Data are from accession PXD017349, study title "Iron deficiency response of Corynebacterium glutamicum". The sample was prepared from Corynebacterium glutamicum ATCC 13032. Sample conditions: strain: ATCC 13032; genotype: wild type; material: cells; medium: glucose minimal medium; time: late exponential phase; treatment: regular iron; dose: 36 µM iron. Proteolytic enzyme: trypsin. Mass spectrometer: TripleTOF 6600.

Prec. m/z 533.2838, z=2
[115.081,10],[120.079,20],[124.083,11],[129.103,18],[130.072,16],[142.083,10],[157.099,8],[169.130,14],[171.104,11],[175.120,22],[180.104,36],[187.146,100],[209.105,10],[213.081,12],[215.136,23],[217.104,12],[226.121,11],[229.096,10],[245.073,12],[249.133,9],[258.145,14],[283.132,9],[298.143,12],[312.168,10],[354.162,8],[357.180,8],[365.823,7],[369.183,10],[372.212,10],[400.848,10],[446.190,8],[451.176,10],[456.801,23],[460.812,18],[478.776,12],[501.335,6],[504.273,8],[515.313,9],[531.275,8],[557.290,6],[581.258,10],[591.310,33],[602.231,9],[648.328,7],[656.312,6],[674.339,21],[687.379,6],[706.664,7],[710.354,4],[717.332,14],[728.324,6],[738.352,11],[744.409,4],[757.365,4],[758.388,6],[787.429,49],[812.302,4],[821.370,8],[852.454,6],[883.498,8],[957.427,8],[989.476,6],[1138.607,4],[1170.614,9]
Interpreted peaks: 175.120 y(1) +R, 504.273 y(4) +ESL, 591.310 y(5) +S, 738.352 y(6) +M[Oxidation], 215.136 b(2) +TI, 787.429 y(7)-CH4SO, 187.146 a(2)
Rank 1: TILM[Oxidation]SESLR - 99%
Monoisotopic mass: 1064.5536 Da; Error: -0.5 ppm; Source protein: Succinate dehydrogenase/fumarate reductase, flavoprotein subunits (Cgl0371, Q8NTD6); Residues: 262-270; Measured neutral mass: 1064.553 Da; Residues the ladder does not order: T1-I2, E6-L8